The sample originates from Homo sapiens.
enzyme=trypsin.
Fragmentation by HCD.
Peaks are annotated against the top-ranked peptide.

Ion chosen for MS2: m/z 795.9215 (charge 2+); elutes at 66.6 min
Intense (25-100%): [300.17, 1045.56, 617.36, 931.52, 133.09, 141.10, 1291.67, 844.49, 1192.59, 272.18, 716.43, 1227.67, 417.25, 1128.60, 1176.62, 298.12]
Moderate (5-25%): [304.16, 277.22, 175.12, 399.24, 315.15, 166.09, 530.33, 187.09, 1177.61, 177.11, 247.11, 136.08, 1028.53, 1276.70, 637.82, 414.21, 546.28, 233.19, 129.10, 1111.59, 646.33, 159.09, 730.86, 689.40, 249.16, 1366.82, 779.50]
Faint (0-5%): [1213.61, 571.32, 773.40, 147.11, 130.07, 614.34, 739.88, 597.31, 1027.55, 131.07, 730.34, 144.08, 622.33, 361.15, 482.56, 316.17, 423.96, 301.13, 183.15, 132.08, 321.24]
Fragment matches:
ion	m/z
immonium W	159.09
y1+	175.12
VM[Oxidation] internal	247.11
a2+	272.18
b2+	300.17
y2+	304.16
VM[Oxidation]N internal	361.15
b3+	399.24
y3+	417.25
y4+	530.33
b4+	546.28
y11-CH4SO++	614.34
y5+	617.36
y11-NH3++	637.82
y11++	646.33
y6+	716.43
y12-NH3++	730.86
y7+	844.49
y8+	931.52
y9-H2O+	1027.55
y9-NH3+	1028.53
y9+	1045.56
y10-CH4SO+	1128.60
y10+	1192.59
y11-CH4SO+	1227.67
y11+	1291.67
Top hit: LWVM[Oxidation]NSQVSLIER (99%)
Mods: oxidation on M4
Formula: C70H115N19O21S
Intensity explained: 65%
Protein: Leucine-rich repeat-containing protein 4 (LRRC4, Q9HBW1)
Protein's organism: Homo sapiens